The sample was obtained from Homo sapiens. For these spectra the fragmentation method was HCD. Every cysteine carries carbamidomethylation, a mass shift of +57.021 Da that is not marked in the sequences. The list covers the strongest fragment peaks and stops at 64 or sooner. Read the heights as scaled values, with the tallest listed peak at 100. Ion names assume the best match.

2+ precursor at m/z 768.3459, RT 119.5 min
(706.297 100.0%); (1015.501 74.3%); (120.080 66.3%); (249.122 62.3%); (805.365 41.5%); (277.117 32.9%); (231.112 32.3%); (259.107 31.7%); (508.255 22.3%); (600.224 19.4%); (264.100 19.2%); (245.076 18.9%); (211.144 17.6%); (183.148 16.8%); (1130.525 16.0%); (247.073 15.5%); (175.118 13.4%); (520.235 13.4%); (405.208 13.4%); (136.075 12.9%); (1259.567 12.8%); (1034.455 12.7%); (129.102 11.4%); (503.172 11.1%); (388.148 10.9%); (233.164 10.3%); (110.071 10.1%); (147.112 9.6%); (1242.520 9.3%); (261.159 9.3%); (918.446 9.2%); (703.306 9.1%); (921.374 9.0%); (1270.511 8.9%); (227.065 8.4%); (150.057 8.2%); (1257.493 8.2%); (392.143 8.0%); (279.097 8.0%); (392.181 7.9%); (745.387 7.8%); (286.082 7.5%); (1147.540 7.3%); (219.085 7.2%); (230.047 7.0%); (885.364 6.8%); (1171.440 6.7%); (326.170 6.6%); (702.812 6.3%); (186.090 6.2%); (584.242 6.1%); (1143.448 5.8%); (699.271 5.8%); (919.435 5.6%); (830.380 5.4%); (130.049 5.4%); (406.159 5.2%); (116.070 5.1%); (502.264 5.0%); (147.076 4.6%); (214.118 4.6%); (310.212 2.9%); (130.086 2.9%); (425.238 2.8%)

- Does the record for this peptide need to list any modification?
  Negative.

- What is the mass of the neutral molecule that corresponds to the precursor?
  1534.677 Da, i.e. (m/z − 1.00728) × 2.

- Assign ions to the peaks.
  120.080 Imm-F, 175.118 y1, 183.148 internal PL-CO, 211.144 internal PL, 227.065 internal ED-H2O, 245.076 internal ED, 249.122 a2, 259.107 b2-H2O, 277.117 b2, 310.212 internal PLV, 326.170 internal DPL, 388.148 b3-H2O, 392.143 internal FED, 405.208 y3, 406.159 b3, 425.238 internal DPLV, 503.172 b4-H2O, 508.255 y9^2, 520.235 y4, 600.224 b5-H2O, 706.297 y6, 805.365 y7, 830.380 b7, 918.446 y8, 1015.501 y9, 1130.525 y10, 1259.567 y11

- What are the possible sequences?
  EFEDPLVGEDTER, probability 99%

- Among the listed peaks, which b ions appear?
  b2, b3 and b7.

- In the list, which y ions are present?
  y1, y3, y4, y6, y7, y8, y9, y10 and y11.

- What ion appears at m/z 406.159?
  It is b3 at m/z 406.159: the first 3 residues (EFE), charge 1+.

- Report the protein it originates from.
  Squalene synthase (FDFT1, P37268), residues 191 to 203.